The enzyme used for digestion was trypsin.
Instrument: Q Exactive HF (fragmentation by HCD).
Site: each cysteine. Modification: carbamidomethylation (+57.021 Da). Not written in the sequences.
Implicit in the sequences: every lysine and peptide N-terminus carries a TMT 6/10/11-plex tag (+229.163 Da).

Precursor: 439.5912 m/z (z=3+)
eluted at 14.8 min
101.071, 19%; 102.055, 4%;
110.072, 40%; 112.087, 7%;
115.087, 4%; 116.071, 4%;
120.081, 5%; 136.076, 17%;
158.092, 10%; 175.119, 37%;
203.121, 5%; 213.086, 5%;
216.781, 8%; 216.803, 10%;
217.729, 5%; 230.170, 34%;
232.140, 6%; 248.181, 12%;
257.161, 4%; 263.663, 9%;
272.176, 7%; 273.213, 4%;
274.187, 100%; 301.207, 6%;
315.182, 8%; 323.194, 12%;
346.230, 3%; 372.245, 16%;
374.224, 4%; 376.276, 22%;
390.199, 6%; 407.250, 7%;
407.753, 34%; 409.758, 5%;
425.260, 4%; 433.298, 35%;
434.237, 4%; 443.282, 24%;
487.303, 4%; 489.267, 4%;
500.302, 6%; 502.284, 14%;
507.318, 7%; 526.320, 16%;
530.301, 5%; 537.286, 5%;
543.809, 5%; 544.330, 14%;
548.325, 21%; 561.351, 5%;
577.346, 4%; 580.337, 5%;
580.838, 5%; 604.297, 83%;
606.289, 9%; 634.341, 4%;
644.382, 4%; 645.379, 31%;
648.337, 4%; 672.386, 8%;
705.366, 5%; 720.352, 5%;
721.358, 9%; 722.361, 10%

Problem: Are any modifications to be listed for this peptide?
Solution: No modifications to list.

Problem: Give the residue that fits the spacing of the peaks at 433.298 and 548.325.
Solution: Gap of 115.027 observed, consistent with residue mass 115.027 for aspartate (D).

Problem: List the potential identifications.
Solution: AAATQPDGK (firm)

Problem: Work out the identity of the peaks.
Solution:
m/z 433.298: y(2)
m/z 230.170: intact tag
m/z 645.379: y(4)
m/z 443.282: b(3)
m/z 376.276: y(1)
m/z 548.325: y(3)
m/z 101.071: imm Q
m/z 526.320: b(4)-H2O
m/z 372.245: b(2)
m/z 544.330: b(4)
m/z 323.194: y(4) 2+
m/z 672.386: b(5)
m/z 301.207: b(1)
m/z 273.213: a(1)

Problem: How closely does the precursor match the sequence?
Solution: The error is +1.2 ppm relative to the theoretical m/z of 439.5907.

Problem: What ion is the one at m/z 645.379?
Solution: Assignment for m/z 645.379: y(4), i.e. the last 4 residues (PDGK), charge 1+.